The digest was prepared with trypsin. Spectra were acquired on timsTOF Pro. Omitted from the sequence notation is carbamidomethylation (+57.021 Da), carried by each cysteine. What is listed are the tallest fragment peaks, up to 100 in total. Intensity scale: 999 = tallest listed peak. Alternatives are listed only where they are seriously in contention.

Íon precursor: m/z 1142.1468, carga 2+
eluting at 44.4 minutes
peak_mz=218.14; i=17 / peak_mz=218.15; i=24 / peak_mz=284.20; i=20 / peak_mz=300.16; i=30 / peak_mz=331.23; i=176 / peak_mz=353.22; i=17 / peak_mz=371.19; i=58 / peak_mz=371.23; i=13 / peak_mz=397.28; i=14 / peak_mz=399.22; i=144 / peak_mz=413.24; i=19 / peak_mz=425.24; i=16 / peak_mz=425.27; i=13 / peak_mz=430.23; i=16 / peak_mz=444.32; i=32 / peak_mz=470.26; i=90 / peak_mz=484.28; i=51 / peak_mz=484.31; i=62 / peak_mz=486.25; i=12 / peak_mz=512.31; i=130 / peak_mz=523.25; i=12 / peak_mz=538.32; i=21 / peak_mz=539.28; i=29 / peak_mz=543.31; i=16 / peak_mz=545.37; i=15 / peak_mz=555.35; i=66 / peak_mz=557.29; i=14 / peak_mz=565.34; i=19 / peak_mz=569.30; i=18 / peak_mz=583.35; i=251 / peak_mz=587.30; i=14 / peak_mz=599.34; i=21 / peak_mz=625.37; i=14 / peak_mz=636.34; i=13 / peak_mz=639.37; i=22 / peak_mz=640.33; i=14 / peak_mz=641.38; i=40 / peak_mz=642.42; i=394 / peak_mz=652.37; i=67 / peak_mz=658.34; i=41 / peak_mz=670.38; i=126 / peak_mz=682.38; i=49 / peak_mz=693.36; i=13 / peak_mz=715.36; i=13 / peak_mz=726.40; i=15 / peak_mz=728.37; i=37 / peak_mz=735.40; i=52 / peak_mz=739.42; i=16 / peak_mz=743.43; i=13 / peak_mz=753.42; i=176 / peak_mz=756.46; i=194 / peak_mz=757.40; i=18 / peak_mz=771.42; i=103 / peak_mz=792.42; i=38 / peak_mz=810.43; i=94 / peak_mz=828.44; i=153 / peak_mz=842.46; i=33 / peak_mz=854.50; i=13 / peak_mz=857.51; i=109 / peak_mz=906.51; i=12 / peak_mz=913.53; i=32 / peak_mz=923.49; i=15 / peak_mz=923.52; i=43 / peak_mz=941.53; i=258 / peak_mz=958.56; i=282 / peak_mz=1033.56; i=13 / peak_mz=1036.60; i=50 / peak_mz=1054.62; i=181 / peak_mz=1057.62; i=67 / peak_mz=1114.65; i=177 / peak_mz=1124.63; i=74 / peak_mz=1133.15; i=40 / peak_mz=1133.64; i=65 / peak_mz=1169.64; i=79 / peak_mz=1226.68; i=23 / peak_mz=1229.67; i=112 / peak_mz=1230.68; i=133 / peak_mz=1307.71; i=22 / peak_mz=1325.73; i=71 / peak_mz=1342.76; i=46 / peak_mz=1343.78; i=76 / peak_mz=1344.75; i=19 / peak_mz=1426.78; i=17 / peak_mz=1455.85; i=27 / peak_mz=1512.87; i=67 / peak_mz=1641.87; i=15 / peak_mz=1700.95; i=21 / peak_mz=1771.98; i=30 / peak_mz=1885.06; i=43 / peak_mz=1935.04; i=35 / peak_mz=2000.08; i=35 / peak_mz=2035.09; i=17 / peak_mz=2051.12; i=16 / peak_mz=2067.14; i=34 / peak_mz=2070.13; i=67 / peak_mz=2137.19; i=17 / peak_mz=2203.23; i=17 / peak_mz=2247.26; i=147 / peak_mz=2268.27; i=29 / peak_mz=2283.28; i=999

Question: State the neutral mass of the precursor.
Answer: From (m/z − 1.00728) × 2 we get 2282.279 Da.

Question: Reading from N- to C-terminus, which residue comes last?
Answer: Residue: lysine (K).

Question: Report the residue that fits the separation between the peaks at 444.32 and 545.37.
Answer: It works out to 101.05, which fits threonine (T) (residue mass 101.05).

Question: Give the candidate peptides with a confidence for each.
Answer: VIADLASTGLIDGVTTNPTLIAK
Probability: 99%

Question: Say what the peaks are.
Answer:
218.15  y2
284.20  b3
300.16  int(IAD)
331.23  y3
371.19  int(ADLA)
399.22  b4
444.32  y4
484.31  a5
512.31  b5
545.37  y5
555.35  a6
565.34  b6-18
583.35  b6
642.42  y6
652.37  b7-18
670.38  b7
743.43  a8
753.42  b8-18
756.46  y7
771.42  b8
810.43  b9-18
828.44  b9
842.46  y17-17(2+)
857.51  y8
913.53  a10
923.52  b10-18
941.53  b10
958.56  y9
1036.60  b11-18
1054.62  b11
1057.62  y10
1114.65  y11
1133.15  precursor-18(2+)
1133.64  precursor-17(2+)
1169.64  b12
1226.68  b13
1229.67  y12
1230.68  y12 iso1
1307.71  b14-18
1325.73  b14
1342.76  y13
1426.78  b15
1455.85  y14
1512.87  y15
1641.87  b17
1700.95  y17
1771.98  y18
1885.06  y19
1935.04  b20-18
2000.08  y20
2137.19  b22
2283.28  precursor